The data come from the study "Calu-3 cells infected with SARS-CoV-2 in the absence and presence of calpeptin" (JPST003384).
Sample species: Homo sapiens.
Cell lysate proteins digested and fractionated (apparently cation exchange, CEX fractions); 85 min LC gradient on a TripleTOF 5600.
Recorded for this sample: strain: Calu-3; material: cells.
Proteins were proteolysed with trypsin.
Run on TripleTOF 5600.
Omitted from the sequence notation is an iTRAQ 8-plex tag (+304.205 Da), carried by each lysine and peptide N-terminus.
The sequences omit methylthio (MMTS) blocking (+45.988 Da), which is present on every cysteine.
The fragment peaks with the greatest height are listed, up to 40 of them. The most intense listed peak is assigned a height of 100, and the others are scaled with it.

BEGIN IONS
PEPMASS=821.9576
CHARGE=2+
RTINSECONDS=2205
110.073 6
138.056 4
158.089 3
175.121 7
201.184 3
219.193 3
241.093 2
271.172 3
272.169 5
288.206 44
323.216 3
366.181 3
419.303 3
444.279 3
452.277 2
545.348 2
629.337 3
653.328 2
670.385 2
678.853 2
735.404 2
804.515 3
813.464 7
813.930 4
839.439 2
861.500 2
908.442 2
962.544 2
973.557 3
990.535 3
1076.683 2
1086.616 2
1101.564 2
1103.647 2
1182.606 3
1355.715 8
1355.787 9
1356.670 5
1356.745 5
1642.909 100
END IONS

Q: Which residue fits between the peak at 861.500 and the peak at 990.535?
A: The distance between the peaks is 129.035, which fits the residue mass of glutamate (E), 129.043.

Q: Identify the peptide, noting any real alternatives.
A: RTLEGELHDLR
P(correct): 0.90

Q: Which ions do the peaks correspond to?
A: 175.121 is y1, 288.206 is y2, 839.439 is y7, 1182.606 is y10, 861.500 is b5, 990.535 is b6, 1103.647 is b7, 1355.715 is b9, 271.172 is y2-NH3, 1086.616 is b7-NH3, 813.464 is precursor-NH3^2, 1642.909 is precursor, 110.073 is immonium H

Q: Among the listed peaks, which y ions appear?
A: y1, y2, y7 and y10.